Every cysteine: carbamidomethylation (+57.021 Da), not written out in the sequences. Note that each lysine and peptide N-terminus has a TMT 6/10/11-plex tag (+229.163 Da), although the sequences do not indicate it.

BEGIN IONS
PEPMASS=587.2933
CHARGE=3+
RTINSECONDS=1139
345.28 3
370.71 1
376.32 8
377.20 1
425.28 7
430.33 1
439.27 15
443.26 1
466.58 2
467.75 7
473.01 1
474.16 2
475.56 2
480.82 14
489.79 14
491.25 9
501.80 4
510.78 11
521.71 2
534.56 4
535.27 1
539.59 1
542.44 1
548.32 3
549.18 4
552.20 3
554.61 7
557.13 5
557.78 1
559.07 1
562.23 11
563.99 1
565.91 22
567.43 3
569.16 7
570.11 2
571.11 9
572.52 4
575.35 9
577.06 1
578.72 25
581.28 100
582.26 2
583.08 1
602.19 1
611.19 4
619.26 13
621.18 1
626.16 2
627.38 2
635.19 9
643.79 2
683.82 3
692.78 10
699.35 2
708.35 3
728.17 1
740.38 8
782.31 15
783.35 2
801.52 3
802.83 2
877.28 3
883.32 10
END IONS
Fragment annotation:
  376.32 y(1) +K
  491.25 y(2) +D
  619.26 y(3) +Q
  782.31 y(4) +Y
  883.32 y(5) +T
  510.78 y(6)^2+ +H
  575.35 y(7)^2+ +E
  708.35 y(9)^2+ +EH
  345.28 b(1) +D
  611.19 b(3) +EH
  740.38 b(4) +E
  877.28 b(5) +H
  439.27 b(5)^2+
  489.79 b(6)^2+ +T
  571.11 b(7)^2+ +Y
  692.78 b(9)^2+ +QD
  480.82 b(6)-18^2+
  562.23 b(7)-18^2+
  581.28 precursor-18^3+
  377.20 y(1) isotope
  783.35 y(4) isotope
First choice: DEHEHTYQDK [0.99]
Mods: only the fixed ones
Molecular formula: C70[13C]8H116N18[15N]2O26
Theoretical neutral mass: 1758.8579 Da
Precursor mass error: +0.1 ppm
Explained intensity: 63%
Cleavages seen: 8 of 9
Measured neutral mass: 1758.858 Da
Peptide ends: one end was not made by the enzyme
Order taken from the database: E2-H3

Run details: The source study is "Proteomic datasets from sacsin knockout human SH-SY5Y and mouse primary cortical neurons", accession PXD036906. The sample is from Mus musculus. Digestion of the proteins employed trypsin. Which fragmentation method? CID. MS2 resolution: low (0.5 m/z tolerance).